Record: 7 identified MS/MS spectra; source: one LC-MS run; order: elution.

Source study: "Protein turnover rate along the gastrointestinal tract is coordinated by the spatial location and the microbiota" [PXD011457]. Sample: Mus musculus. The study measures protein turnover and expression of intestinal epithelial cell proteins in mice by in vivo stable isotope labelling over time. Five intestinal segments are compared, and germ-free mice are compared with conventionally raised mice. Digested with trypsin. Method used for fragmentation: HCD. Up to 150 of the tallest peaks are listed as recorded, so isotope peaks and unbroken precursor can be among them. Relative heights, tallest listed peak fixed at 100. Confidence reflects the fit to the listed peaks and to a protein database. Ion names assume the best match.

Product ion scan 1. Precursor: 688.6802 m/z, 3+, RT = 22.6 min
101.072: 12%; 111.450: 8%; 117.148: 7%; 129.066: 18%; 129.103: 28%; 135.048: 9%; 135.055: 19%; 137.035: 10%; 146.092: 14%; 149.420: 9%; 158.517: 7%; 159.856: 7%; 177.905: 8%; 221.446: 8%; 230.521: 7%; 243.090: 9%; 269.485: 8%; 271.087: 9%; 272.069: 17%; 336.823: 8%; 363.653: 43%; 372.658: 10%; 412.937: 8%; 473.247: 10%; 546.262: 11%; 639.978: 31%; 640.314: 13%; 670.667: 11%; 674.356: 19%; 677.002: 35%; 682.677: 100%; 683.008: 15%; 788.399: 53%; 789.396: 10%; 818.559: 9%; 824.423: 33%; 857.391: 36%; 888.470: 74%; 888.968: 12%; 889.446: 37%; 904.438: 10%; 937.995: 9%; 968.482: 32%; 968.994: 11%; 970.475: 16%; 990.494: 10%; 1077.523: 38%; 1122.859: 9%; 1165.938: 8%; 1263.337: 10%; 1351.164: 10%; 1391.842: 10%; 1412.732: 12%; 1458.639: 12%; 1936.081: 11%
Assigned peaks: 674.36 y6, 788.40 y7 +N, 889.45 y8 +T, 990.49 y9 +T, 1077.52 y10 +S, 888.47 y17(2+), 968.48 y18(2+) +C[+57.0215], 129.10 y1-18, 271.09 b2-18, 272.07 b2-17, 372.66 b7-17(2+), 857.39 b8-17, 970.48 b9-17, 101.07 a1, 682.68 p-18(3+), 683.01 p-18(3+)+i, 789.40 y7+i, 888.97 y17(2+)+i
Peptide: QC[+57.0215]GGTTRIISTTNGGQERK, 90%
Precursor mass error: +0.5 ppm | Cleavages seen: 7 of 18 | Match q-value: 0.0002 | From protein: Amine oxidase [flavin-containing] B (Maob, Q8BW75) | Neutral mass: 2063.019 Da

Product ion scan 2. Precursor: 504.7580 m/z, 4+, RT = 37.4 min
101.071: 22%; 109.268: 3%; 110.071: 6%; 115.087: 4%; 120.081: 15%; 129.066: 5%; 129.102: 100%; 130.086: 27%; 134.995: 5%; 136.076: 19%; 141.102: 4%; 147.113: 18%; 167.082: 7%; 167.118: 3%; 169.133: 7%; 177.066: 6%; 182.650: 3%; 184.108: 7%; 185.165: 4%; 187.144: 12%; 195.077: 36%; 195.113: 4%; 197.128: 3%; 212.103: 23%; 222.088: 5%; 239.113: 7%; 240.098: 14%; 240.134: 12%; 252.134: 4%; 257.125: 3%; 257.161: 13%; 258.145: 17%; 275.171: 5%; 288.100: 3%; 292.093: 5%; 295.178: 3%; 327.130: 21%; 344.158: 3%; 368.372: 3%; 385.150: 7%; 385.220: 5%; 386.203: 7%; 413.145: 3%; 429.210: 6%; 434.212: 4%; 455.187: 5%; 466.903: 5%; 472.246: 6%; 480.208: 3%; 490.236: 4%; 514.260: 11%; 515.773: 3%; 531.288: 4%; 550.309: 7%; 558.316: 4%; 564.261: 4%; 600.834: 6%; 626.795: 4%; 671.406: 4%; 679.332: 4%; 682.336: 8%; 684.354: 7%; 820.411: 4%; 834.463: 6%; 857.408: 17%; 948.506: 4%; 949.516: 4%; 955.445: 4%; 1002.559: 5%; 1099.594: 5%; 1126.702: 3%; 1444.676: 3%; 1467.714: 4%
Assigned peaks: 147.11 y1 +K, 275.17 y2 +Q, 531.29 y4 +QQ, 857.41 y7 +PND, 429.21 y7(2+), 472.25 y11(3+), 212.10 b2 +NP, 129.10 y1-18, 130.09 y1-17, 257.16 y2-18, 258.15 y2-17, 385.22 y3-18, 386.20 y3-17, 514.26 y4-17, 195.08 b2-17, 1467.71 b12-18, 184.11 a2, 327.13 int. PND, 455.19 int. PNDQ, 558.32 int. RC[+57.0215]IK, 101.07 imm. Q, 136.08 imm. Y
Peptide: NPNYIRC[+57.0215]IKPNDQQQK, 90%
Precursor mass error: +1.1 ppm | Cleavages seen: 6 of 15 | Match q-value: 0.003 | From protein: Unconventional myosin-Ia (Myo1a, O88329) | Neutral mass: 2015.003 Da

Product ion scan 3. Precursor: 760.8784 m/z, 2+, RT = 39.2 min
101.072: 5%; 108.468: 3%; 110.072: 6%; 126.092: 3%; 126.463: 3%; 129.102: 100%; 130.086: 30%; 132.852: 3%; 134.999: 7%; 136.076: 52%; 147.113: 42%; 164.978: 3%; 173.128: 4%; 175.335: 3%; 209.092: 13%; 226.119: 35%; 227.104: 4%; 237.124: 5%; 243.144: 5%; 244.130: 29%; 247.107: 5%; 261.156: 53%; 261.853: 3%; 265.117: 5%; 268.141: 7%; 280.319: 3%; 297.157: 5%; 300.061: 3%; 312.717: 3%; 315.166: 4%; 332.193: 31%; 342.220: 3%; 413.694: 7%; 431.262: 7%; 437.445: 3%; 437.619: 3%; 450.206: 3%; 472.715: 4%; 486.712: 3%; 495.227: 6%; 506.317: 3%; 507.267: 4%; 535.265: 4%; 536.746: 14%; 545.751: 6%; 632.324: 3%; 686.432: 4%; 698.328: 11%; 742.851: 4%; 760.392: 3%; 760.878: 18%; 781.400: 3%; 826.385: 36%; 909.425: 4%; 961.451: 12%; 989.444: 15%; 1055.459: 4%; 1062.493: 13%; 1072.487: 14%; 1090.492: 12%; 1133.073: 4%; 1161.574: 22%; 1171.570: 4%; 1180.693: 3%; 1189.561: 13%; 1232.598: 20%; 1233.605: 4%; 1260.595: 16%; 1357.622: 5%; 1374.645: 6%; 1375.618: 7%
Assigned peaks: 147.11 y1 +K, 261.16 y2 +N, 332.19 y3 +A, 431.26 y4 +V, 535.27 b4, 698.33 b5 +Y, 826.39 b6 +Q, 413.69 b6(2+), 989.44 b7 +Y, 495.23 b7(2+), 1090.49 b8 +T, 545.75 b8(2+), 1189.56 b9 +V, 1260.60 b10 +A, 1374.65 b11 +N, 129.10 y1-18, 130.09 y1-17, 243.14 y2-18, 244.13 y2-17, 315.17 y3-17, 268.14 b2-17, 486.71 b7-17(2+), 1072.49 b8-18, 536.75 b8-18(2+), 1357.62 b11-17, 101.07 a1, 507.27 a4, 961.45 a7, 1161.57 a9, 760.88 p(2+), 237.12 int. YT-28, 247.11 int. YT-18, 265.12 int. YT, 136.08 imm. Y
Peptide: QRYSYQYTVANK, 98%
Precursor mass error: +0.2 ppm | Cleavages seen: 8 of 11 | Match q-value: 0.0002 | From protein: Endoplasmic reticulum-Golgi intermediate compartment protein 1 (Ergic1, Q9DC16) | Neutral mass: 1519.742 Da

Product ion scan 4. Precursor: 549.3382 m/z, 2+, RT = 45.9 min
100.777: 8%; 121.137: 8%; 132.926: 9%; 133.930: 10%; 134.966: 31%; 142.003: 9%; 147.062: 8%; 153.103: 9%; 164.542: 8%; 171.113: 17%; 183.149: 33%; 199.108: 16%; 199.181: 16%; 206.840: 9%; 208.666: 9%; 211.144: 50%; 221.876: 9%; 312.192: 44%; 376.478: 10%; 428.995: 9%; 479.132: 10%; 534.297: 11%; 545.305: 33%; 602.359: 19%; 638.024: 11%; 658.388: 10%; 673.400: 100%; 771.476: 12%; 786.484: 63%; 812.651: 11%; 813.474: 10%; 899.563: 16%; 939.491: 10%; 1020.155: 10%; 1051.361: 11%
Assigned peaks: 602.36 y5, 673.40 y6 +A, 786.48 y7 +I, 899.56 y8 +L, 199.11 b2 +TP, 312.19 b3 +L, 171.11 a2, 183.15 int. PL-28, 211.14 int. PL
Peptide: TPLIAAVERK, 90%
Precursor mass error: +1.3 ppm | Cleavages seen: 4 of 9 | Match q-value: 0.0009 | From protein: 2-5A-dependent ribonuclease (Rnasel, Q05921) | Neutral mass: 1096.662 Da

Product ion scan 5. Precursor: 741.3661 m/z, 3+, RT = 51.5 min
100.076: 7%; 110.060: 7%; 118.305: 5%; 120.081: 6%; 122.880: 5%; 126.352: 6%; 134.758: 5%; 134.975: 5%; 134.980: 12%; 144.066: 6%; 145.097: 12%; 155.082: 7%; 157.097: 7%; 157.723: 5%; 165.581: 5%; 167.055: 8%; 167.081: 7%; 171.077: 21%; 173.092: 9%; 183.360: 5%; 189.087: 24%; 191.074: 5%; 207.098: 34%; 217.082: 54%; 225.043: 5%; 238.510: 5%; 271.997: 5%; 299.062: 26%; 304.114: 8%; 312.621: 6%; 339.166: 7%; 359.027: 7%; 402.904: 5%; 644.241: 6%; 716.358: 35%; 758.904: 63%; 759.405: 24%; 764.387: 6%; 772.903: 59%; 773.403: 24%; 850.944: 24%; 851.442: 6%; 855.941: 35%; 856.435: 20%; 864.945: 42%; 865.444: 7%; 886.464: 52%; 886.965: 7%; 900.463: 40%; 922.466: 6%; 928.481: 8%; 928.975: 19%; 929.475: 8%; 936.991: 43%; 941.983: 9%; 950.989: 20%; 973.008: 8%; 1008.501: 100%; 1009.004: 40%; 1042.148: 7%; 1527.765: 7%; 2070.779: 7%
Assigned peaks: 207.10 y2 +TS, 173.09 b2 +AT, 716.36 b13(2+), 772.90 b14(2+) +L, 864.95 b16(2+) +PS, 900.46 b17(2+) +A, 950.99 b18(2+) +T, 1008.50 b19(2+) +D, 189.09 y2-18, 304.11 y3-18, 155.08 b2-18, 1527.77 b14-17, 764.39 b14-17(2+), 855.94 b16-18(2+), 941.98 b18-18(2+), 145.10 a2, 157.10 int. VG, 217.08 int. TD, 773.40 b14(2+)+i, 856.44 b16-18(2+)+i, 865.44 b16(2+)+i, 1009.00 b19(2+)+i
Peptide: ATSQSSIRQRC[+57.0215]VGLPSATDTS, 90%
Precursor mass error: +0.3 ppm | Cleavages seen: 7 of 20 | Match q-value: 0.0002 | From protein: Thioredoxin-related transmembrane protein 1 (Tmx1, Q8VBT0) | Neutral mass: 2221.076 Da

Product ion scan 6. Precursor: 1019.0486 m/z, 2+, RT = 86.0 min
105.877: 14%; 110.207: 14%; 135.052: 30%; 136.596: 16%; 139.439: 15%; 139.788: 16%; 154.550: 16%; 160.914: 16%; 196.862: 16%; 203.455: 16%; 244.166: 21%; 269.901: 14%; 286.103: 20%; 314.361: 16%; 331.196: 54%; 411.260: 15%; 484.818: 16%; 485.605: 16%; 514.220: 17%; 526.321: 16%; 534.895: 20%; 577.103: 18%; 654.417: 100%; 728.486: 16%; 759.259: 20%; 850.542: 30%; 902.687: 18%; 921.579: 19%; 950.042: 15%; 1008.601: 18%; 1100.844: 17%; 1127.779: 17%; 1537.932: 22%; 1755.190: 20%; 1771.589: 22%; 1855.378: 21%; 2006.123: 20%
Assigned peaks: 244.17 y2 +PK, 331.20 y3 +S, 654.42 y6 +PLI, 850.54 y8 +PV, 921.58 y9 +A, 1008.60 y10 +S, 411.26 int. PLIS
Peptide: ELSESVQQQSAPVPLISPK, 90%
Precursor mass error: +1.8 ppm | Cleavages seen: 6 of 18 | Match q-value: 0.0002 | From protein: Protein kinase C binding protein 1 (Zmynd8, Q80Y82) | Neutral mass: 2036.083 Da

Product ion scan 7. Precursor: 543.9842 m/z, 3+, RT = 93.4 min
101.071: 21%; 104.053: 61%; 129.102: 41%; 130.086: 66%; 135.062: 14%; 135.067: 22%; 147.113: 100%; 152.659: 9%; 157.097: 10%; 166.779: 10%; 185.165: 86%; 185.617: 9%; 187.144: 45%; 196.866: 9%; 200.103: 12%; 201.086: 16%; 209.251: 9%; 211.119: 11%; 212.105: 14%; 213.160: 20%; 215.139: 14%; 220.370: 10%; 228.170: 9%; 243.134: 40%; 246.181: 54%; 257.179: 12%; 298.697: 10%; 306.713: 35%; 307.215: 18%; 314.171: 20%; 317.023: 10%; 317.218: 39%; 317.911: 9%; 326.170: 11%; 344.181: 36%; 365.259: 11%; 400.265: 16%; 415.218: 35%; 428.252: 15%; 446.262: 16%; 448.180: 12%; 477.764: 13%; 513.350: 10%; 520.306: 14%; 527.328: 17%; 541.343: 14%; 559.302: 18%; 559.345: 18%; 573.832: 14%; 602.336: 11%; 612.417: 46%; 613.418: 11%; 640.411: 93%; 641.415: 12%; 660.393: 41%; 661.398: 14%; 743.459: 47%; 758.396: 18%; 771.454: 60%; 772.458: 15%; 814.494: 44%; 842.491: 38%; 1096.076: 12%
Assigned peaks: 147.11 y1 +K, 246.18 y2 +V, 317.22 y3 +A, 446.26 y4 +E, 559.35 y5 +L, 660.39 y6 +T, 213.16 b2 +VL, 527.33 b5 +ARS, 640.41 b6 +L, 771.45 b7 +M, 842.49 b8 +A, 129.10 y1-18, 130.09 y1-17, 228.17 y2-18, 428.25 y4-18, 185.17 a2, 612.42 a6, 743.46 a7, 814.49 a8, 187.14 int. TL-28, 200.10 int. AQ, 201.09 int. EA, 215.14 int. TL, 243.13 int. LE, 314.17 int. LEA, 326.17 int. TLE-18, 344.18 int. TLE, 415.22 int. TLEA, 101.07 imm. Q, 104.05 imm. M, 613.42 a6+i, 641.42 b6+i, 661.40 y6+i, 772.46 b7+i
Peptide: VLARSLMAQTLEAVK, 99%
Precursor mass error: +1.5 ppm | Cleavages seen: 11 of 14 | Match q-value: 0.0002 | From protein: Small ribosomal subunit protein uS7m (Mrps7, Q80X85) | Neutral mass: 1628.931 Da